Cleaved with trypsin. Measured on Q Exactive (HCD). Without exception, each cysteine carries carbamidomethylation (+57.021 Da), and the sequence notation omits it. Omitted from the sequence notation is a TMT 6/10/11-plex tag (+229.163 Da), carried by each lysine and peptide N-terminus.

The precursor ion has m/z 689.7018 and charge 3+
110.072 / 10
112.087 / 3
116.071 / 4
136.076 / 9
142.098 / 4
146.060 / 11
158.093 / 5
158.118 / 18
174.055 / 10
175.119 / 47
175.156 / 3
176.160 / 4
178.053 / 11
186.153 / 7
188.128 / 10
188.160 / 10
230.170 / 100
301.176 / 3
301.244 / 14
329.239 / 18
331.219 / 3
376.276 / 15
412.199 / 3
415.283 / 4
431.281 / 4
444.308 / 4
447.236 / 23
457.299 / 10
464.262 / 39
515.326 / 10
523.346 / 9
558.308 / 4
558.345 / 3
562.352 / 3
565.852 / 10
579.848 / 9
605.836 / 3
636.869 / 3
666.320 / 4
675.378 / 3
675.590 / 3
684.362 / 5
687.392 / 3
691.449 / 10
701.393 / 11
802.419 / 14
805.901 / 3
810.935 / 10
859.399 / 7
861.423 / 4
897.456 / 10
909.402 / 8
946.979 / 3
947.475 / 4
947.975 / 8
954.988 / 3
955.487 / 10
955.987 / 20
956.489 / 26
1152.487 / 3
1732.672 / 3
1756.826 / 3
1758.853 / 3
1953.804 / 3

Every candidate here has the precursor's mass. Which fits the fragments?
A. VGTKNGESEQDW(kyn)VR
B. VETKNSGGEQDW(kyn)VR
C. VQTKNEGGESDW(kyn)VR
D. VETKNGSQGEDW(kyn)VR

(C)

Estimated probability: 0.90
Matched peaks: imm R-NH3 = 112.087; y1-NH3 = 158.093; y1 = 175.119; tag ion = 230.170; a1 = 301.244; b1 = 329.239; y3-NH3 = 447.236; b2 = 457.299; y3 = 464.262; b5++ = 515.326; b3 = 558.345; b6++ = 579.848; b8++ = 636.869; y5 = 666.320; b9++ = 701.393; b11++ = 802.419; y12++ = 805.901; y13-NH3++ = 861.423; b12++ = 897.456; y8 = 909.402; y10 = 1152.487